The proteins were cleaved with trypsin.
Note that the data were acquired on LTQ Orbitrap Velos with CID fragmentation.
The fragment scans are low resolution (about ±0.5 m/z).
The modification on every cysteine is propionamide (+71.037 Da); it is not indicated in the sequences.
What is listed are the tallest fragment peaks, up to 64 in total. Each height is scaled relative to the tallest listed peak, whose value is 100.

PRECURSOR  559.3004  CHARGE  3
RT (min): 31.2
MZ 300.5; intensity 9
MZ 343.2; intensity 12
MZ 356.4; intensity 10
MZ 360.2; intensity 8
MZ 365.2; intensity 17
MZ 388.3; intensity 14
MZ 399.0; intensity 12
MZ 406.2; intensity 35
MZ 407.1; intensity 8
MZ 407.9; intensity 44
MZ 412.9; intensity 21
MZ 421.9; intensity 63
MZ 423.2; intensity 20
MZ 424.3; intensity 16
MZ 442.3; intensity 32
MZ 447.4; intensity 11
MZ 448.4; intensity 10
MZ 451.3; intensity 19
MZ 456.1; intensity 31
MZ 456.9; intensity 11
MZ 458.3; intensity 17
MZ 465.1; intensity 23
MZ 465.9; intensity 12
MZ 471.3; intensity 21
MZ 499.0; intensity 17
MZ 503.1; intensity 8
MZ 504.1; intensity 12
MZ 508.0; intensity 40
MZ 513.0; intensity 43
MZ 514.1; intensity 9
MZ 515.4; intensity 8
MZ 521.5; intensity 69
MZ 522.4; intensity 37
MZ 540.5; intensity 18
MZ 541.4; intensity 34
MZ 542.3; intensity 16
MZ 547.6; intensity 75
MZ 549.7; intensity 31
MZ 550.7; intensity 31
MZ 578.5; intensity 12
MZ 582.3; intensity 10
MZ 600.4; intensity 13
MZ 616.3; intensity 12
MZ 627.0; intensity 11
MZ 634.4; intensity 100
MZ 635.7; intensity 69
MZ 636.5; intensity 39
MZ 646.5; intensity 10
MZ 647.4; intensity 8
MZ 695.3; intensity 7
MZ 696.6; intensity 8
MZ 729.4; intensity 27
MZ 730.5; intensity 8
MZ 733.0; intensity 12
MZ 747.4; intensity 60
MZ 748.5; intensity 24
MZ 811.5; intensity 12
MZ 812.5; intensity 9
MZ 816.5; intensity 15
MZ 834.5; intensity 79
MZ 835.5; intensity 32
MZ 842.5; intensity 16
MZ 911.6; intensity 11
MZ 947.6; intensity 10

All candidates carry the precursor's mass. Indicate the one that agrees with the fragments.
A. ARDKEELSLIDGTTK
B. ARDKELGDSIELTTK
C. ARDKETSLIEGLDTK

Candidate A: ARDKEELSLIDGTTK. Count of matched b and y ions: 17 for A, 4 for B and 7 for C.

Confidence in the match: almost certain, 99%
Fragment ions:
ion	m/z
b3+	343.2
b6++ or y7-H2O++	365.2
y4-H2O+	388.3
y4+	406.2
y4+ iso1	407.1
b7-H2O++	412.9
b7++	421.9
b4+	471.3
b9-H2O++	513.0
y5+ or b9++	521.5
b10++	578.5
b5-H2O+	582.3
b5+	600.4
b11-H2O++	627.0
y6+	634.4
b11++	635.7
b6+	729.4
b6+ iso1	730.5
y7+	747.4
y7+ iso1	748.5
y8+	834.5
y8+ iso1	835.5
b7+	842.5
y9+	947.6